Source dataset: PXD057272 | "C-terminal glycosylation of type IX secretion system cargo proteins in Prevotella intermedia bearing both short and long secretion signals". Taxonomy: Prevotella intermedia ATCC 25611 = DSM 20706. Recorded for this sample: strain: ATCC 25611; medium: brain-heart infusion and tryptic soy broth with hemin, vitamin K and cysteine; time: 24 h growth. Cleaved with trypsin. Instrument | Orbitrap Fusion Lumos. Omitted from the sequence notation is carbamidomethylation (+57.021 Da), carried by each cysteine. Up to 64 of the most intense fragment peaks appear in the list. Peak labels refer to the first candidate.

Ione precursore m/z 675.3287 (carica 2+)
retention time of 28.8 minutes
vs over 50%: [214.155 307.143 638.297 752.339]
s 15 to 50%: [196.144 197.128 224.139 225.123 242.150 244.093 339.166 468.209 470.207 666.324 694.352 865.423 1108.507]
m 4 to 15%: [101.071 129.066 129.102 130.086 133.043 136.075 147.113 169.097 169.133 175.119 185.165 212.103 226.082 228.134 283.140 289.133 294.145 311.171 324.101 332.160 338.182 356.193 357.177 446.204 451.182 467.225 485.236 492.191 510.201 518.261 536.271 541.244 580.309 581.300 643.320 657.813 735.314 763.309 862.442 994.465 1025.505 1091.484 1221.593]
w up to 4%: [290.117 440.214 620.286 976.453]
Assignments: {"a1": 101.071, "y1-H2O": 129.102, "y1-NH3": 130.086, "imm(C(cam))": 133.043, "imm(Y)": 136.075, "y1": 147.113, "internal PA": 169.097, "internal NP": 212.103, "a2": 214.155, "b2-H2O": 224.139, "b2-NH3": 225.123, "internal NE-H2O": 226.082, "internal LN": 228.134, "b2": 242.150, "internal NE": 244.093, "internal NPA": 283.140, "y2-H2O": 289.133, "y2-NH3": 290.117, "y2": 307.143, "internal YC": 324.101, "internal PAY": 332.160, "b3-H2O": 338.182, "b3-NH3": 339.166, "b3": 356.193, "internal LNE": 357.177, "internal NPAY": 446.204, "b4-H2O": 467.225, "b4-NH3": 468.209, "y3": 470.207, "b4": 485.236, "internal PAYC": 492.191, "y4": 541.244, "b5-H2O": 580.309, "y5": 638.297, "precursor-H2O++": 666.324, "b6-H2O": 694.352, "y6-NH3": 735.314, "y6": 752.339, "b8-H2O": 862.442, "y7": 865.423, "y8-H2O": 976.453, "y8": 994.465, "b9-H2O": 1025.505, "y9-NH3": 1091.484, "y9": 1108.507, "y10": 1221.593}
Match: QLNEINPAYCK
Confidence: almost certain, 99%
Calculated monoisotopic mass: 1348.6445 Da | Precursor error: -1.3 ppm | Matched intensity: 85% | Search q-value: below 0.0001 | Neutral mass: 1348.643 Da